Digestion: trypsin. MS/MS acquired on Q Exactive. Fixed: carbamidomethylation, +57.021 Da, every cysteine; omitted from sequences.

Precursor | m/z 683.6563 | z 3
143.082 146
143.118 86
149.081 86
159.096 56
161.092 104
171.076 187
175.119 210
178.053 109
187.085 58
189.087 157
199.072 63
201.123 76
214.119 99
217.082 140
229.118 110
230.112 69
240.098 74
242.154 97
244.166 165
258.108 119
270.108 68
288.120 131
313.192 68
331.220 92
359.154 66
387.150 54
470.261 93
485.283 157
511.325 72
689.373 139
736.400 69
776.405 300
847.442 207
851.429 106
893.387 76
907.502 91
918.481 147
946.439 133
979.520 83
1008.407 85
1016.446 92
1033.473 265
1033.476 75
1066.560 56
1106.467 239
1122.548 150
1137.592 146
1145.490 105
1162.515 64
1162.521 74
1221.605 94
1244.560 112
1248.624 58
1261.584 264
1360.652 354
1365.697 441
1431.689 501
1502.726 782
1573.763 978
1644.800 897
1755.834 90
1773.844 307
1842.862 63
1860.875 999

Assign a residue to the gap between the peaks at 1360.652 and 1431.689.
The gap is 71.037, which matches alanine (A), residue mass 71.037.

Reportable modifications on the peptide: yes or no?
No modifications to list.

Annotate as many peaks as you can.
[(175.119, "y(1) +R"), (331.220, "y(2) +R"), (946.439, "y(7)"), (1033.473, "y(8) +S"), (1162.515, "y(9) +E"), (1261.584, "y(10) +V"), (1360.652, "y(11) +V"), (1431.689, "y(12) +A"), (1502.726, "y(13) +A"), (1573.763, "y(14) +A"), (1644.800, "y(15) +A"), (1773.844, "y(16) +E"), (1860.875, "y(17) +S"), (189.087, "b(2) +ST"), (1016.446, "y(8)-NH3"), (1145.490, "y(9)-NH3"), (1244.560, "y(10)-NH3"), (1755.834, "y(16)-H2O"), (1842.862, "y(17)-H2O"), (171.076, "b(2)-H2O"), (258.108, "b(3)-H2O"), (387.150, "b(4)-H2O"), (161.092, "a(2)"), (143.082, "internal AA"), (199.072, "internal SE-H2O"), (201.123, "internal VE-CO"), (214.119, "internal AAA"), (217.082, "internal SE"), (229.118, "internal VE"), (270.108, "internal SEA-H2O"), (288.120, "internal SEA"), (359.154, "internal SEAA")]

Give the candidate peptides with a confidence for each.
STSEAAAAVVESPEMEERR
P(correct): 0.99